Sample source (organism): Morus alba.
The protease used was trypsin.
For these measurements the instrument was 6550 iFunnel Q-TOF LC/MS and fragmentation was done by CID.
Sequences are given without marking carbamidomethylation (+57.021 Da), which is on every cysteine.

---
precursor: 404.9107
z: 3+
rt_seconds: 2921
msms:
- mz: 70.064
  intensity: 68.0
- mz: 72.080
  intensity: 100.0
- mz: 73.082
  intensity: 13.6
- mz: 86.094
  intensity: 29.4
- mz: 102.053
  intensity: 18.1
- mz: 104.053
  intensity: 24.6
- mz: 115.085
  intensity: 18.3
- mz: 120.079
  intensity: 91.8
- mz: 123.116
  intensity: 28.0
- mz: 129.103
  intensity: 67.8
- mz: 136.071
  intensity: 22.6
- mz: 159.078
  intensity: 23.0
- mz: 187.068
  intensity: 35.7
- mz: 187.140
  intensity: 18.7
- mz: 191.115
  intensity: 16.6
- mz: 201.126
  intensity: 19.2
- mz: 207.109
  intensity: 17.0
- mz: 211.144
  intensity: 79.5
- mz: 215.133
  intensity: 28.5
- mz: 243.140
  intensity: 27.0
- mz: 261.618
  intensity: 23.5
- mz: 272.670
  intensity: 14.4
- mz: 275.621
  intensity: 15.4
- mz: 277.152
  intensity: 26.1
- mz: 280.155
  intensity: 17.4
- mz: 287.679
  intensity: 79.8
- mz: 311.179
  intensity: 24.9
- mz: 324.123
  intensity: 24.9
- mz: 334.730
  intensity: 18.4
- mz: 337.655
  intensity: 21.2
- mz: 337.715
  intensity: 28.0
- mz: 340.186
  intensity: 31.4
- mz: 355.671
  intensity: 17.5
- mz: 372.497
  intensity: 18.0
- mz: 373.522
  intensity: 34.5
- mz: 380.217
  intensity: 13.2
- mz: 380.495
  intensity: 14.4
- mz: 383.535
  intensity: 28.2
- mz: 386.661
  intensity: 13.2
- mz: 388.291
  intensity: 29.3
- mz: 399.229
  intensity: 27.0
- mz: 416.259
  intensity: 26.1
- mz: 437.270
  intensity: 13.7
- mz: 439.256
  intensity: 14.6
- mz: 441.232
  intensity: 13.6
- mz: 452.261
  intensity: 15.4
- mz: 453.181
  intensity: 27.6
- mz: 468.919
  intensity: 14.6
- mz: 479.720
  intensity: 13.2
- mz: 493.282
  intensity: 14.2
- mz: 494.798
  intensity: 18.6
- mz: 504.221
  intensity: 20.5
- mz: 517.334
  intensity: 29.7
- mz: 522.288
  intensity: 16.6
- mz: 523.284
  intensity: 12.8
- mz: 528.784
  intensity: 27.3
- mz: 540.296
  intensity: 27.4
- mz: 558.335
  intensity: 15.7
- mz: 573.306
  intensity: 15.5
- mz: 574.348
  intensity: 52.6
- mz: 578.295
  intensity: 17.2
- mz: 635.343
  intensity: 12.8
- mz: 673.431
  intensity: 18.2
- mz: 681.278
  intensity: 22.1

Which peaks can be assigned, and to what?
m/z 70.064: immonium P
m/z 72.080: immonium V
m/z 73.082: immonium V isotope
m/z 86.094: immonium L/I
m/z 102.053: immonium E
m/z 129.103: y1-H2O
m/z 211.144: b2
m/z 287.679: y5^2
m/z 340.186: b3
m/z 388.291: y3
m/z 399.229: parent-NH3^3
m/z 437.270: y8^2
m/z 439.256: b4
m/z 493.282: y9-NH3^2
m/z 517.334: y4
m/z 522.288: b5-H2O
m/z 540.296: b5
m/z 558.335: y10^2
m/z 574.348: y5
m/z 673.431: y6

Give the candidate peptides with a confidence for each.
{"PIEVTVGELKK": "99%"}

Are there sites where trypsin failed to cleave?
It contains 1, located after K10.